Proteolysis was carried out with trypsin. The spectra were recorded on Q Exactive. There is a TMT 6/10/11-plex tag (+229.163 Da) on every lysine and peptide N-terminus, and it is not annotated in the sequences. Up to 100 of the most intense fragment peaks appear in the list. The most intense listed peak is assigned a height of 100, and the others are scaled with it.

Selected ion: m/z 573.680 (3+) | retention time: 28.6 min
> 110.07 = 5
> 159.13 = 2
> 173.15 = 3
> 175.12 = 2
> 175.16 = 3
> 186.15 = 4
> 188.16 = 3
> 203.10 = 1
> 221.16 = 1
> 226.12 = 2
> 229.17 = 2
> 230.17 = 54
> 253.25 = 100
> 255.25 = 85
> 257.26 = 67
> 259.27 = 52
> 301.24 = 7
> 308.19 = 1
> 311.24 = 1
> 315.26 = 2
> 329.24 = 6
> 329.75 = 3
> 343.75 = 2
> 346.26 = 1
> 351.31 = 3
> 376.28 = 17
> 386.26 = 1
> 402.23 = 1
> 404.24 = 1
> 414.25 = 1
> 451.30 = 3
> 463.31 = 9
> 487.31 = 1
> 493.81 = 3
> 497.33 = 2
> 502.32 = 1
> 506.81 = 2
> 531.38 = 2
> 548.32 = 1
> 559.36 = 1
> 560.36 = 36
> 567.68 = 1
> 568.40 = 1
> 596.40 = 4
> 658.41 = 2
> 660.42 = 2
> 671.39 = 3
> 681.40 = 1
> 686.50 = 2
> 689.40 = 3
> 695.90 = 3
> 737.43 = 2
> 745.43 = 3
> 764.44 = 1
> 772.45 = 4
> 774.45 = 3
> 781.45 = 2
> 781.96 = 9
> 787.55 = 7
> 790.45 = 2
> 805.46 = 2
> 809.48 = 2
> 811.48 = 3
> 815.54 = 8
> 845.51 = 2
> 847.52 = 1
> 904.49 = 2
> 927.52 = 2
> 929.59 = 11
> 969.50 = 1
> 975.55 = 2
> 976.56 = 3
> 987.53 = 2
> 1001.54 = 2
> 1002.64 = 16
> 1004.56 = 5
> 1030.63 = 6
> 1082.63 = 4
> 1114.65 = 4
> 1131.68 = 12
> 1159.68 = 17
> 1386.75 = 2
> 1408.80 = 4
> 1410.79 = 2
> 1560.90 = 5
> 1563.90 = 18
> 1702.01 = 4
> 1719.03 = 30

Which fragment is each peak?
230.17 -> tag ion, 560.36 -> y3, 1719.03 -> p, 376.28 -> y1, 1159.68 -> b6, 1002.64 -> a5, 1131.68 -> a6, 929.59 -> b4, 463.31 -> y2, 815.54 -> b3, 787.55 -> a3, 301.24 -> a1, 1030.63 -> b5, 329.24 -> b1, 695.90 -> y8 2+, 689.40 -> y4, 671.39 -> y4-H2O, 904.49 -> y6, 790.45 -> y5, 506.81 -> b5-H2O 2+, 343.75 -> b2 2+, 686.50 -> b2, 567.68 -> p-H2O 3+

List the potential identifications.
VKENTEPSK, 0.99

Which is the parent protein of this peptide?
Stress-response A/B barrel domain-containing protein (KIW84_040625, A0A9D4X7K7, Pisum sativum), residues 56 to 64.

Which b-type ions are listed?
b1, b2, b3, b4, b5 and b6.